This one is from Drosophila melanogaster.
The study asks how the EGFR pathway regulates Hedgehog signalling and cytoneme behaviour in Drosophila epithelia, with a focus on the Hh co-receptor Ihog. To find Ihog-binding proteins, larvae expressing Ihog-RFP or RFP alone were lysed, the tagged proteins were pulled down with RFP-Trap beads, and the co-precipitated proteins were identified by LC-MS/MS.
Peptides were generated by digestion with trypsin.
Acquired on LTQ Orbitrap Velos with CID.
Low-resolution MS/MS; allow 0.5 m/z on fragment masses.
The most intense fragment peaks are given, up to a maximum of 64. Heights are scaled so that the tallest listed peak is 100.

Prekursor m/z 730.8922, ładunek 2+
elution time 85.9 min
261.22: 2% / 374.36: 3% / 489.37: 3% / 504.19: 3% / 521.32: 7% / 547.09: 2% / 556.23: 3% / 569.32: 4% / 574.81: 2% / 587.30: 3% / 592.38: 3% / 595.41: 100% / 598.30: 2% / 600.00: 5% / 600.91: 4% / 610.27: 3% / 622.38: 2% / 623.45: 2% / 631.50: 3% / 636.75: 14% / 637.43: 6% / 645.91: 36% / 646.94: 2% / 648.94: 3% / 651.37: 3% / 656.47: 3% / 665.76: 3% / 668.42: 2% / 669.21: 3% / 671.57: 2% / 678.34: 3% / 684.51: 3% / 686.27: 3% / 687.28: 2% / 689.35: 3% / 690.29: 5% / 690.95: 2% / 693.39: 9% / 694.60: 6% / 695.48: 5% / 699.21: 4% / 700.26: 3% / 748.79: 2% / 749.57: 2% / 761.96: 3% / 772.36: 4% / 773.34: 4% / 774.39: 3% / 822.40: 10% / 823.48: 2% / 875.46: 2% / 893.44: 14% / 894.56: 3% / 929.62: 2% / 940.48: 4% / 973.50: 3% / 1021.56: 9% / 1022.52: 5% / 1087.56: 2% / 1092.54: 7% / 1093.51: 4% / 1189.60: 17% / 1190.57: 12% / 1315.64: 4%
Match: GLTPAQAETAFLNK
Estimated confidence: 99%
Close rivals: none
PTMs: none
Formula: C65H105N17O21
Precursor mass error: +1.9 ppm
Share of listed intensity explained: 67%
Backbone bonds with an ion: 11 of 13
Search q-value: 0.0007
Peak labels: 261.22: y2, 374.36: y3, 504.19: y4-17, 521.32: y4, 592.38: y5, 595.41: y11^2+, 622.38: b7-17, 636.75: y12-18^2+, 645.91: y12^2+, 693.39: y6, 822.40: y7, 823.48: y7 iso1, 875.46: y8-18, 893.44: y8, 894.56: y8 iso1, 940.48: b10, 1021.56: y9, 1022.52: y9 iso1, 1087.56: b11, 1092.54: y10, 1093.51: y10 iso1, 1189.60: y11, 1190.57: y11 iso1